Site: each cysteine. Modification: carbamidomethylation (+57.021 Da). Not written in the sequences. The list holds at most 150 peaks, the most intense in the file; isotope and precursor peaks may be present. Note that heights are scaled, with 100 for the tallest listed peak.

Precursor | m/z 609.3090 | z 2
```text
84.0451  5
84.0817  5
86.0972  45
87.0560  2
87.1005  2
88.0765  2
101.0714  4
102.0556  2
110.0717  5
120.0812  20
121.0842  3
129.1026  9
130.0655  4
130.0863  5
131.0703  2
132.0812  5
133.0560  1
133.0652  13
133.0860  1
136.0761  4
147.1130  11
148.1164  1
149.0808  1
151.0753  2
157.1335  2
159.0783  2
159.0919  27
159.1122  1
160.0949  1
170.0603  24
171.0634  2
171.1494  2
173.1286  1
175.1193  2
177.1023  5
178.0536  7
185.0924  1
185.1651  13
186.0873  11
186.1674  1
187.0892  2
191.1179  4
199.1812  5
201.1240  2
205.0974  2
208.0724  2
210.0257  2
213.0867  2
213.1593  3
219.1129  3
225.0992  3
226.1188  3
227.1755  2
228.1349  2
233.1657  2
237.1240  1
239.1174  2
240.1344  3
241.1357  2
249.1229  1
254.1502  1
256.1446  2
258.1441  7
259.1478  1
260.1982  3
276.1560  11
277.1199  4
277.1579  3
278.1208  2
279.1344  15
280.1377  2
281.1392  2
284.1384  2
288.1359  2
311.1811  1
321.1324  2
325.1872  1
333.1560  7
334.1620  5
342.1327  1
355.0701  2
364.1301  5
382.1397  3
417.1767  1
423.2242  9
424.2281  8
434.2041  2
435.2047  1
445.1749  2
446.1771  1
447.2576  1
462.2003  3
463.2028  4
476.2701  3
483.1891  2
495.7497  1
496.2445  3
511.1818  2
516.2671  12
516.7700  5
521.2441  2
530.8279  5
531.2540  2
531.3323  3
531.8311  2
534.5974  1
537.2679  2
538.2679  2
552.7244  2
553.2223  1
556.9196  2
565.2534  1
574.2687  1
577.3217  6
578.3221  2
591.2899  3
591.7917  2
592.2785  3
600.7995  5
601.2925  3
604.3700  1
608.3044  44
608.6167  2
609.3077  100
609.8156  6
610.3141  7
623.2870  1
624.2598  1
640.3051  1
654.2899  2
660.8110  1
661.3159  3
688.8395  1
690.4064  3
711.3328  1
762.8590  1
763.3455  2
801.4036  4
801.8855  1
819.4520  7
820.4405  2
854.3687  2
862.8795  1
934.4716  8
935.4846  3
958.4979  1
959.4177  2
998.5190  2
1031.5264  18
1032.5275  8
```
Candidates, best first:
- WPDEITSLEK [99%]
Modifications: none; Formula: C55H84N12O19; Calculated monoisotopic mass: 1216.5976 Da; Bond coverage: 8 of 9; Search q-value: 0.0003; From protein: U3 small nucleolar RNA-associated protein 22 (UTP22, P53254); Residues whose order the peaks leave open: S7-L8
Peak assignments: y1 = 147.1130, y2 = 276.1560, y4 = 476.2701, y5 = 577.3217, y6 = 690.4064, y7 = 819.4520, y8 = 934.4716, y9 = 1031.5264, y9 2+ = 516.2671, b2 = 284.1384, y1-H2O = 129.1026, y1-NH3 = 130.0863, y2-H2O = 258.1441, b5-H2O = 623.2870, a2 = 256.1446, parent-NH3 2+ = 600.7995, parent 2+ = 609.3077, int. PDE = 342.1327, Imm-E-H2O = 84.0451, Imm-K-NH3 = 84.0817, Imm-L/I = 86.0972, Imm-E = 102.0556, Imm-W = 159.0919, Imm-L/I iso1 = 87.1005, y1 iso1 = 148.1164, Imm-W iso1 = 160.0949, y2-H2O iso1 = 259.1478, y2 iso1 = 277.1579, y9 2+ iso1 = 516.7700, y5 iso1 = 578.3221, y9 iso1 = 1032.5275

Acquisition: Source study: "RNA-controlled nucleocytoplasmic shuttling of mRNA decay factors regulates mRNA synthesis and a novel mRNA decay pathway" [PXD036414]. Origin (species): Saccharomyces cerevisiae. Experimental condition: treatment: anti-FLAG pull-down (bait Xrn1-FLAG); extract: SDS-PAGE in-gel tryptic digest. Protein cleavage by trypsin. Fragment spectra were generated by HCD and measured on Q Exactive.